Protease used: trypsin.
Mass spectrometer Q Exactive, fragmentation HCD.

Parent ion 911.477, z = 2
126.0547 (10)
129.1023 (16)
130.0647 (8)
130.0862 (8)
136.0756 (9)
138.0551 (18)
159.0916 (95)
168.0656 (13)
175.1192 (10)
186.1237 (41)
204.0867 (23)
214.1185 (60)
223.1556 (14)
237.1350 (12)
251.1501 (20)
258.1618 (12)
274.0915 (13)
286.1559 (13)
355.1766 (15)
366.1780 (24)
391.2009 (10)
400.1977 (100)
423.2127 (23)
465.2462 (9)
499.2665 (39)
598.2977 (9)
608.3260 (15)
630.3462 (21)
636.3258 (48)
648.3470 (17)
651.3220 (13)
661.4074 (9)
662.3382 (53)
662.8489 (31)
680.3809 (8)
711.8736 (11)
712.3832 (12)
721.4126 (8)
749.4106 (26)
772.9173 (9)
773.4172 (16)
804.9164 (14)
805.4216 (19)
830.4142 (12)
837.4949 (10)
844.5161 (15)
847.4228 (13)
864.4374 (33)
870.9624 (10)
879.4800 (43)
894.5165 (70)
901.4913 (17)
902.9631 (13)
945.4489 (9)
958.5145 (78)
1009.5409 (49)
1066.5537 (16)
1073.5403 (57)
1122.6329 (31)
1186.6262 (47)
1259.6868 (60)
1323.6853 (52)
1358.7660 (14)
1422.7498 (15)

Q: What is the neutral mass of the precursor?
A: That works out to 1820.939 Da: (m/z − 1.00728) × 2.

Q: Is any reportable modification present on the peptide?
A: Yes, the peptide bears oxidation on M15.

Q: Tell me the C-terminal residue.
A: Lysine (K)

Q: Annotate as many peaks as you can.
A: 129.10 is y1-H2O | 130.09 is y1-NH3 | 159.09 is Imm-W | 186.12 is a2 | 214.12 is b2 | 223.16 is int. HL-CO | 237.14 is int. VH | 251.15 is int. HL | 258.16 is int. VW-CO | 286.16 is int. VW | 366.18 is int. HLD | 391.20 is y3 | 400.20 is b3 | 423.21 is int. WVH | 465.25 is int. VHLD | 499.27 is b4 | 608.33 is a5 | 636.33 is b5 | 648.35 is y5 | 711.87 is y13(2+) | 721.41 is a6 | 749.41 is b6 | 772.92 is y14-CH4SO(2+) | 773.42 is y14-CH4SO(2+)+i | 804.92 is y14(2+) | 805.42 is y14(2+)+i | 837.49 is y8-CH4SO | 864.44 is b7 | 879.48 is precursor-CH4SO(2+) | 894.52 is y9-CH4SO | 901.49 is y8 | 902.96 is precursor-NH3(2+) | 958.51 is y9 | 1009.54 is y10-CH4SO | 1073.54 is y10 | 1122.63 is y11-CH4SO | 1186.63 is y11 | 1259.69 is y12-CH4SO | 1323.69 is y12 | 1422.75 is y13

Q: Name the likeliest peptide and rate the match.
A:
* NVWVHLDGPGVTRPM[Oxidation]K | 99%